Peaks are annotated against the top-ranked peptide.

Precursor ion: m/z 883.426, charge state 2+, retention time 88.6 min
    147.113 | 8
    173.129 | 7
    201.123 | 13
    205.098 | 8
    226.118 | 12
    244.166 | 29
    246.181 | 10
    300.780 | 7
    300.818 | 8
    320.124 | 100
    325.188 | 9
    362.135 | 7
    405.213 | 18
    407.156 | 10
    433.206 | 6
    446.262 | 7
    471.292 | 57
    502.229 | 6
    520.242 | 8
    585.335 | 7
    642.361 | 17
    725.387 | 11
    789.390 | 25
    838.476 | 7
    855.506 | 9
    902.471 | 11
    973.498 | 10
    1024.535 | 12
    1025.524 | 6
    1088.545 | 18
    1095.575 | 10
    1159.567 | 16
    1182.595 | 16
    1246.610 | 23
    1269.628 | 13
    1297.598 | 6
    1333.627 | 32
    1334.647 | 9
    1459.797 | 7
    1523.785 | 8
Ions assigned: y(1)+ +K = 147.113, y(2)+ +V = 246.181, y(4)+ +PQ = 471.292, y(5)+ +N = 585.335, y(6)+ +G = 642.361, y(7)+ +M[Oxidation] = 789.390, y(8)+ +I = 902.471, y(9)+ +A = 973.498, y(10)+ +S[Formyl] = 1088.545, y(11)+ +A = 1159.567, y(12)+ +S = 1246.610, y(13)+ +S = 1333.627, b(2)+ +FG = 205.098, b(3)+ +D = 320.124, b(4)+ +L = 433.206, b(5)+ +S = 520.242, y(8)-CH4SO+ = 838.476, y(10)-CH4SO+ = 1024.535, y(11)-CH4SO+ = 1095.575, b(5)-H2O+ = 502.229, a(4)+ = 405.213, internal-LS-CO = 173.129, internal-LS = 201.123, internal-PQ = 226.118, internal-PQV = 325.188
Likeliest peptide: FGDLSSAS[Formyl]AIM[Oxidation]GNPQVK (confidence 90%)
Mods: formylation on S8 and oxidation on M11
Elemental formula: C75H120N20O27S
Explained intensity: 75%
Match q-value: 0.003
Protein match: Hemoglobin subunit beta-2 (P11517)
Protein's organism: Rattus norvegicus
Measured neutral mass: 1764.837 Da

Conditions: The sample material stems from Rattus norvegicus. Digestion: trypsin. Mass spectrometer Q Exactive, fragmentation HCD.